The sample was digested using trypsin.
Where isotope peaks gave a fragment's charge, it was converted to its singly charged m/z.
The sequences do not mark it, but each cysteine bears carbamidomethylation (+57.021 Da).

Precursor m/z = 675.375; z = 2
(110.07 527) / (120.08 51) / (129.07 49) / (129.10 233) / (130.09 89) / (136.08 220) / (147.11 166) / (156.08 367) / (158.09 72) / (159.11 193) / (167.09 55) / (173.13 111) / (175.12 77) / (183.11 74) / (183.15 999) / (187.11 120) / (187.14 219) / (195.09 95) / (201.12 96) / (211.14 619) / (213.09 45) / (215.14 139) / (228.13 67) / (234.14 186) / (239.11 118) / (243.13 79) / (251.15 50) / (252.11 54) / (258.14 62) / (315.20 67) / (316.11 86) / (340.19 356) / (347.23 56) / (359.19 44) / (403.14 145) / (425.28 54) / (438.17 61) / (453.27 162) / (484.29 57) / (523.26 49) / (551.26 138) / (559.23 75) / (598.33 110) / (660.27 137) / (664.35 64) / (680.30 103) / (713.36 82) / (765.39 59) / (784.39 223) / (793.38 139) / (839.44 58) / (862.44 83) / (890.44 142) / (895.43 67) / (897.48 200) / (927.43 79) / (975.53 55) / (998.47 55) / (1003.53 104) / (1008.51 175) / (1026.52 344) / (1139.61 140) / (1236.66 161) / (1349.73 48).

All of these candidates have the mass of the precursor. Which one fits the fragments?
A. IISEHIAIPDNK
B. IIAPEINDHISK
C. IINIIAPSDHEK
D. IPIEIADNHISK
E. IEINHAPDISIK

D, that is, IPIEIADNHISK. Ion types: b and y; matched: 2 for A, 7 for B, 2 for C, 14 for D and 6 for E.

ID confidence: confident
Assigned peaks: 110.07 (imm(H)), 129.10 (y1-H2O), 130.09 (y1-NH3), 147.11 (y1), 173.13 (int. IS-CO), 183.11 (int. IS-H2O), 183.15 (a2), 201.12 (int. IS), 211.14 (b2), 215.14 (int. IE-CO), 234.14 (y2), 243.13 (int. IE), 251.15 (int. HI), 252.11 (int. NH), 340.19 (int. PIE), 347.23 (y3), 425.28 (a4), 438.17 (int. ADNH), 453.27 (b4), 484.29 (y4), 598.33 (y5), 713.36 (y6), 784.39 (y7), 897.48 (y8), 975.53 (a9), 1003.53 (b9), 1008.51 (y9-H2O), 1026.52 (y9), 1139.61 (y10), 1236.66 (y11), 1349.73 (parent)